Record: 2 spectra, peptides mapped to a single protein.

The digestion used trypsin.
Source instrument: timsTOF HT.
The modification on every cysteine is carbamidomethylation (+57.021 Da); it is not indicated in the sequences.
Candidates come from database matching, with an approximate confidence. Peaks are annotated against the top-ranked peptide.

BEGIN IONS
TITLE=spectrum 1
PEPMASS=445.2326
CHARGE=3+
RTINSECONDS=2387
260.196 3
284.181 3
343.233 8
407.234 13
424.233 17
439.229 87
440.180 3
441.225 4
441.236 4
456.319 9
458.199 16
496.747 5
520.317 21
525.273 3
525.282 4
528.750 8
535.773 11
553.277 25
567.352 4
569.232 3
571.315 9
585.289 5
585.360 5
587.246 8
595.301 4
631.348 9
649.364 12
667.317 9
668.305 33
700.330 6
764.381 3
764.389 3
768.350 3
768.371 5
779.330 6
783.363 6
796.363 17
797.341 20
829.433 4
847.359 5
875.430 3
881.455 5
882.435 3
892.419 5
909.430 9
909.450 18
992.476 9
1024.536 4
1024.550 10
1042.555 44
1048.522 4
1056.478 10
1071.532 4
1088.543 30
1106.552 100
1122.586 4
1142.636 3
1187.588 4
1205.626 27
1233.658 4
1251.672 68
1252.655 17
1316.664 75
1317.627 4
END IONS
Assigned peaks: 260.196 y(2) | 407.234 y(3) | 520.317 y(4) | 649.364 y(5) | 764.389 y(6) | 525.273 y(8)^2 | 1106.552 y(9) | 1205.626 y(10) | 1187.588 b(10) | 456.319 y(4)-CH4SO | 585.360 y(5)-CH4SO | 631.348 y(5)-H2O | 829.433 y(7)-CH4SO | 875.430 y(7)-H2O | 1042.555 y(9)-CH4SO | 1088.543 y(9)-H2O | 424.233 b(4)-NH3 | 553.277 b(5)-NH3 | 667.317 b(6)-H2O | 668.305 b(6)-NH3 | 796.363 b(7)-H2O | 797.341 b(7)-NH3 | 909.450 b(8)-H2O | 1056.478 b(9)-H2O | 528.750 b(9)-H2O^2 | 585.289 b(10)-H2O^2 | 439.229 precursor-H2O^3 | 458.199 internal GRED
Top candidate: QVGREDELM(ox)IK, probability 0.99

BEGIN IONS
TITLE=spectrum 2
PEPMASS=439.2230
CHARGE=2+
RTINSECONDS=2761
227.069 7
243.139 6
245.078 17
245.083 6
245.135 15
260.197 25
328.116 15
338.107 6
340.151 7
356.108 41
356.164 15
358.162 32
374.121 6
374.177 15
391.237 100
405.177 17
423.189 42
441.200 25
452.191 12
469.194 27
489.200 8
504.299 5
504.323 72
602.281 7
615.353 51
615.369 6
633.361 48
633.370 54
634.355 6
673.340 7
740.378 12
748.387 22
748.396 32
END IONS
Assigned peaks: 260.197 y(2) | 391.237 y(3) | 504.323 y(4) | 633.361 y(5) | 748.387 y(6) | 245.078 b(2) | 374.121 b(3) | 615.353 y(5)-H2O | 227.069 b(2)-H2O | 356.108 b(3)-H2O | 469.194 b(4)-H2O | 340.151 internal DEL-H2O | 356.164 internal ELM-H2O | 358.162 internal DEL | 374.177 internal ELM | 489.200 internal DELM
Top candidate: EDELMIK, probability 0.99

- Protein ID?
  Phage protein (A0A6M4B7D8, Pseudomonas phage).

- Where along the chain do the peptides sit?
  QVGREDELMIK (68-78), EDELMIK (72-78).

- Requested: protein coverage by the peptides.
  Covered: 11 of 287 residues = 4%.